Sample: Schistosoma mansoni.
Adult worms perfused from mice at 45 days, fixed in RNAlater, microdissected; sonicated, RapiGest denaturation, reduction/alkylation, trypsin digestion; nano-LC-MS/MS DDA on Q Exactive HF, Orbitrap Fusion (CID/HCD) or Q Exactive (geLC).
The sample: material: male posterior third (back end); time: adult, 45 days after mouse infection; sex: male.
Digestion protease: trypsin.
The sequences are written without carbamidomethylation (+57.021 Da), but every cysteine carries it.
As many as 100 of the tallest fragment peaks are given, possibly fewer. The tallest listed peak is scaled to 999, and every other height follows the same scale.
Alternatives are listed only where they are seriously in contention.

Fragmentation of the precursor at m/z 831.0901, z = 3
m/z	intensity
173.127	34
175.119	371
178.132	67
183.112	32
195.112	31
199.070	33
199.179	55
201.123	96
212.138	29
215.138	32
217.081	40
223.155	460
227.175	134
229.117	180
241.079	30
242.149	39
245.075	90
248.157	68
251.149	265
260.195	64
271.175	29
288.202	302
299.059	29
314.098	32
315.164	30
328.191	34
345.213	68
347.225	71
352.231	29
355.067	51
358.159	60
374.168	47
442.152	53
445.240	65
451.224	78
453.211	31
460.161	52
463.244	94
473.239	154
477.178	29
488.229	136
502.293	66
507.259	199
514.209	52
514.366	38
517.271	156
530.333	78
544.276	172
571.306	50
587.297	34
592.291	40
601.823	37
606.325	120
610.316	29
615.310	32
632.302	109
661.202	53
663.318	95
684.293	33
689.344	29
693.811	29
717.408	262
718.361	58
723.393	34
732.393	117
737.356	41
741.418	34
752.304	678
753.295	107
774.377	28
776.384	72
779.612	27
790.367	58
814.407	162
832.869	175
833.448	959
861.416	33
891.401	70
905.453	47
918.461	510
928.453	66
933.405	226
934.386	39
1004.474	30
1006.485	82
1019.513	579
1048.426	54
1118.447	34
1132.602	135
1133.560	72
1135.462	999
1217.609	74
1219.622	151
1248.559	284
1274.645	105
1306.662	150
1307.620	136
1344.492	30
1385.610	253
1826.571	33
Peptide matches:
- KIQQVDTDKETAQTQ(deam)LAETNTK (tentative)
Measured neutral mass: 2490.248 Da
Peak assignments:
ion	m/z
y2 +TK	248.157
y4 +TN	463.244
y5 +E	592.291
y6 +A	663.318
y8 +Q(deam)L	905.453
y9 +T	1006.485
y12 +TAQ	1306.662
y13++ +E	718.361
b8	928.453
y4-H2O	445.240
b3-H2O	352.231